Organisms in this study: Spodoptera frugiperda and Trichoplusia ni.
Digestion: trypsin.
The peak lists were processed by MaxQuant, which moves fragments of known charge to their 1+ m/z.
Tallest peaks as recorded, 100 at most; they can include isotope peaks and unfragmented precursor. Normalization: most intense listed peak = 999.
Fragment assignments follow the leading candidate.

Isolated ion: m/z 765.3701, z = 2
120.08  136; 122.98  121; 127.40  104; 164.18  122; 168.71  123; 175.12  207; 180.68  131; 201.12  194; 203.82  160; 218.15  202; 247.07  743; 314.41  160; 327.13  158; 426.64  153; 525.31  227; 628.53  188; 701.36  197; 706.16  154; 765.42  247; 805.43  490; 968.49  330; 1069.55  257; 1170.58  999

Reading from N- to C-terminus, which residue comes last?
It is lysine (K).

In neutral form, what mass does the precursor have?
Using (m/z − 1.00728) × 2, the mass is 1528.726 Da.

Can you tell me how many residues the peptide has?
It contains 13 residues.

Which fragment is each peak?
- y2 +AK, 218.15
- y7, 805.43
- y8 +Y, 968.49
- y9 +T, 1069.55
- y10 +T, 1170.58
- b2 +MD, 247.07
- y2-NH3, 201.12

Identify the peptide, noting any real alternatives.
MDITTYC(cam)SNIIAK - 99%

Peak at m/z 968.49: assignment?
At m/z 968.49: y8, corresponding to the last 8 residues (YCSNIIAK), charge 1+.

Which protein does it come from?
Golgi apparatus protein 1 isoform X2 (LOC113501494, A0A7E5WCL9, Trichoplusia ni), residues 860 to 872.